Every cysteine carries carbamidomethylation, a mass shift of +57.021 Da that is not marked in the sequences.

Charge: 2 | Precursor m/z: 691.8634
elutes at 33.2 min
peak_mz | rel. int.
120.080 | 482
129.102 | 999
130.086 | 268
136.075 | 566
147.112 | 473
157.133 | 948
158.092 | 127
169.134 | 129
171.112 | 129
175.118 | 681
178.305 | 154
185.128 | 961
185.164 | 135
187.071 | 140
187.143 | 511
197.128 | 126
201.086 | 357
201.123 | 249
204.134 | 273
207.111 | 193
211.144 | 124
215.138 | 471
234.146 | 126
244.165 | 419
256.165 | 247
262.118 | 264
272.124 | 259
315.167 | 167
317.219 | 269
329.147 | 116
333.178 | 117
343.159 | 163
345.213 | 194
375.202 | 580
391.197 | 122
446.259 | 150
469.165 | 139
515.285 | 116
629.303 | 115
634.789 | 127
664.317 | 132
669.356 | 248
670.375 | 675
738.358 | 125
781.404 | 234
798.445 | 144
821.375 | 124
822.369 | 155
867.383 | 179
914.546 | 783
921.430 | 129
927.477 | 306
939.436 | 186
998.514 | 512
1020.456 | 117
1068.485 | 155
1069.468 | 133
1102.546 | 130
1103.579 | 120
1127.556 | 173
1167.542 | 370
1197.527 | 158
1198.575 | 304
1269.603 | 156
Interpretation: LAAEAEQPDLTPK
Confidence in the match: high, 99%
Other possibilities: -
Molecular formula: C60H99N15O22 | Theoretical neutral mass: 1381.7089 Da | Cleavages seen: 8 of 12 | Residues the ladder does not order: L1-A2, E6-Q7, P8-L10
Matched peaks: 129.102 is y1-H2O, 130.086 is y1-NH3, 147.112 is y1, 157.133 is a2, 185.128 is b2, 244.165 is y2, 256.165 is b3, 272.124 is AAE internal, 329.147 is AEQ internal, 343.159 is AAEA internal, 345.213 is y3, 670.375 is y6, 781.404 is y7-NH3, 927.477 is y8, 998.514 is y9, 1127.556 is y10

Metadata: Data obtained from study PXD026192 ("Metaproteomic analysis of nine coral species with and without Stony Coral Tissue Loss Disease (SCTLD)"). Peptides were generated by digestion with trypsin. For these measurements the instrument was Orbitrap Fusion Lumos.